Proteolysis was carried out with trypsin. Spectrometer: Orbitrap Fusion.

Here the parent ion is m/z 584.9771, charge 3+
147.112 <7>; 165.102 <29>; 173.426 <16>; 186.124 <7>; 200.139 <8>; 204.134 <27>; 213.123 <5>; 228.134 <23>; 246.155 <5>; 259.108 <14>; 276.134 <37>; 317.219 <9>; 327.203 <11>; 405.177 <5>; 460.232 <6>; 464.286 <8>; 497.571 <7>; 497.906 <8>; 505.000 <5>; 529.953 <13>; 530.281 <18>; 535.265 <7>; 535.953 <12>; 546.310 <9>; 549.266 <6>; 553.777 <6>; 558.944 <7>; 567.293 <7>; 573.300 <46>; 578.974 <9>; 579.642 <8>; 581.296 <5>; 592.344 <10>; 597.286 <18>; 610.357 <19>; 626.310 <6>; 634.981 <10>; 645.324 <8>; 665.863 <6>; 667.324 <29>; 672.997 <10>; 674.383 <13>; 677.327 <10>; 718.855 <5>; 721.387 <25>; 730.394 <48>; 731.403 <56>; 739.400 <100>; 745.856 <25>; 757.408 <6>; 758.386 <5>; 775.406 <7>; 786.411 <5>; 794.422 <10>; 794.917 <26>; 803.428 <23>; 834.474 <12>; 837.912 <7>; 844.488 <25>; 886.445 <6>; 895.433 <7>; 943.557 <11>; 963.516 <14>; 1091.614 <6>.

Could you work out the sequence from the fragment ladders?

Precursor (3+) at m/z 584.9771: neutral mass 1751.909 Da.

y-ion series, C-terminus onward, starting at 19.018 (water plus a proton):
y1 147.112: +128.094 = K
y2 204.134: +57.022 = G
y3 317.219: +113.085 = L/I
y4 464.286: +147.067 = F
y5 592.344: +128.058 = Q
y6 721.387: +129.043 = E
y7 834.474: +113.087 = L/I
y8 963.516: +129.042 = E
y9 1091.614: +128.098 = K
Mass difference, last y ion to MH+: 661.30 = a stretch of undetermined residues

In the b series, reading runs from the N-terminus and begins at a proton (1.007):
b2 276.134: +275.127 = a gap consistent with F + Q, or K + M(+15.99)
b3 405.177: +129.043 = E

Across the two ladders, b 405.177 to the complement of y 1091.614: 257.13 = a gap consistent with A + W, or E + K, or R + T

That gives <gap 275.127>E<gap 257.13>KELEQFLGK; these steps do not settle the rest. L stands for leucine or isoleucine, which have the same mass.

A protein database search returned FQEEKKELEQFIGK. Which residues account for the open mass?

275.127 Da is FQ, whose residues add up to 275.127.
257.13 Da is EK, whose residues add up to 257.138.
Peptide mass: 1751.909 Da (calculated).

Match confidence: almost certain
What each peak is:
147.112,y1
204.134,y2
317.219,y3
464.286,y4
592.344,y5
721.387,y6
834.474,y7
963.516,y8
1091.614,y9
546.310,y9²⁺
610.357,y10²⁺
739.400,y12²⁺
803.428,y13²⁺
535.953,y13³⁺
276.134,b2
405.177,b3
460.232,b7²⁺
581.296,b9²⁺
645.324,b10²⁺
718.855,b11²⁺
775.406,b12²⁺
186.124,y2-H2O
730.394,y12-H2O²⁺
794.422,y13-H2O²⁺
259.108,b2-NH3
578.974,prec-H2O³⁺
Apparently also in the isolation window: LNVIGPTTSIR, 2+, precursor 585.85. Ions: b2 228.134, b3 327.203, y6 674.383, y7 731.403, y8 844.488, y9 943.557